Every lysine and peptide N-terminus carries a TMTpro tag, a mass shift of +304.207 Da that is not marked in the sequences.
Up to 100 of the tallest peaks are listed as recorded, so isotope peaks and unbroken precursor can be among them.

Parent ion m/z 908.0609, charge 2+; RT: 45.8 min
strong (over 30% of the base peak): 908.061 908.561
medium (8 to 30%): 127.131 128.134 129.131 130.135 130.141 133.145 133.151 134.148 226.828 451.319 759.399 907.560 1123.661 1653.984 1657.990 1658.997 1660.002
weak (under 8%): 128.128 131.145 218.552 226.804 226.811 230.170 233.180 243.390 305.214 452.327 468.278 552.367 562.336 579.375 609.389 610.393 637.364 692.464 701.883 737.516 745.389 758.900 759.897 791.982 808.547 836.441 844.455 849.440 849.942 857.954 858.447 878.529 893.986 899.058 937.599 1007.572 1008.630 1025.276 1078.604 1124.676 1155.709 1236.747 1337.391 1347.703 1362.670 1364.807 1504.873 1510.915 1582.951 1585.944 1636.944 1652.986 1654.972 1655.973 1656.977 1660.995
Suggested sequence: KAEADIQK, probability 0.99
PTMs: only the fixed ones; Calculated mass: 1814.1083 Da; Backbone bonds with an ion: 7 of 7; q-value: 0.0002; Species: Bdellovibrio bacteriovorus
Labelled peaks: 451.319 (y1 +K) | 579.375 (y2 +Q) | 692.464 (y3 +I) | 878.529 (y5 +AD) | 1007.572 (y6 +E) | 1078.604 (y7 +A) | 737.516 (b1 +K) | 808.547 (b2 +A) | 937.599 (b3 +E) | 1008.630 (b4 +A) | 1123.661 (b5 +D) | 562.336 (b5(2+)) | 1236.747 (b6 +I) | 1364.807 (b7 +Q) | 899.058 (precursor-H2O(2+)) | 908.061 (precursor(2+)) | 305.214 (whole tag) | 127.131 (reporter ion) | 128.128 (reporter ion) | 128.134 (reporter ion) | 129.131 (reporter ion) | 130.135 (reporter ion) | 130.141 (reporter ion) | 131.145 (reporter ion) | 133.145 (reporter ion) | 133.151 (reporter ion) | 134.148 (reporter ion) | 908.561 (precursor(2+)+i)

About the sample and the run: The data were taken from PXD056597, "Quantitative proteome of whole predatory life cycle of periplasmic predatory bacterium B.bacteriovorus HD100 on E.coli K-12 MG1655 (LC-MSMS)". Species sampled: Bdellovibrio bacteriovorus HD100. The sample: strain: HD100 and K-12 MG1655; material: cell pellet; genotype: wild type; medium: Ca/HEPES buffer. The proteins were cleaved with trypsin. These spectra were measured on Orbitrap Fusion Lumos.